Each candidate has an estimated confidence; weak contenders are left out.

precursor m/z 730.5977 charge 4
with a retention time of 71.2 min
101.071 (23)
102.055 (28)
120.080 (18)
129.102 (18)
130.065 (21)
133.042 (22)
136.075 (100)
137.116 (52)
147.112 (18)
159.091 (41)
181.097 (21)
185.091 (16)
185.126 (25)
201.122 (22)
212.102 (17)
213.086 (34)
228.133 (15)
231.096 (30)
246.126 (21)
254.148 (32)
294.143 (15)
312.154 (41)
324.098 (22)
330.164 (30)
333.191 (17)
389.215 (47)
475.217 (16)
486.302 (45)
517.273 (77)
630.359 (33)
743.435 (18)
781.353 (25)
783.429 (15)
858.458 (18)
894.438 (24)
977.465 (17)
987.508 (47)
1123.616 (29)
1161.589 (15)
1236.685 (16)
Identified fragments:
mz,ion
185.13,y1 +R(+10.01)
389.22,y3 +GF
517.27,y4 +Q
630.36,y5 +I
743.44,y6 +I
858.46,y7 +D
987.51,y8 +E
1123.62,y9 +K(+8.01)
783.43,y13++
231.10,b2 +ET
330.16,b3 +V
213.09,b2-H2O
312.15,b3-H2O
475.22,b4-H2O
102.06,a1
201.12,TV internal
228.13,LN internal
324.10,YC(+57.02) internal
101.07,Imm-Q
120.08,Imm-F
133.04,Imm-C(cam)
136.08,Imm-Y
Hits: {"ETVYC(+57.02)LNDDDETEVLK(+8.01)EDIIQGFR(+10.01)": "very strong"}
Mods: carbamidomethylation on C5, a heavy SILAC label on K16 and a heavy SILAC label on R24
Formula: C112[13C]12H193N25[15N]6O47S
Monoisotopic mass: 2918.3611 Da
Error: +0.2 ppm
Backbone bonds with an ion: 11 of 23
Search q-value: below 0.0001
Protein: X-ray repair cross-complementing protein 5 (XRCC5, P13010)
Location: 292-315
Organism: Homo sapiens
Neutral mass: 2918.362 Da
Order not fixed by the main ion series: E1-T2, Y4-E11, T12-L15, G22-F23

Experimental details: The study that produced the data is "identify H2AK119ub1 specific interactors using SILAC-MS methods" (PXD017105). The sample material stems from Homo sapiens. Sample conditions: strain: HEK293T; material: nuclear extract pull-down; extract: mononucleosome pull-down, in-gel digest; bait: H2AK119ub1 mononucleosome and unmodified H2A mononucleosome mixed. Cleaved with trypsin. Instrument: Q Exactive; fragmentation: HCD.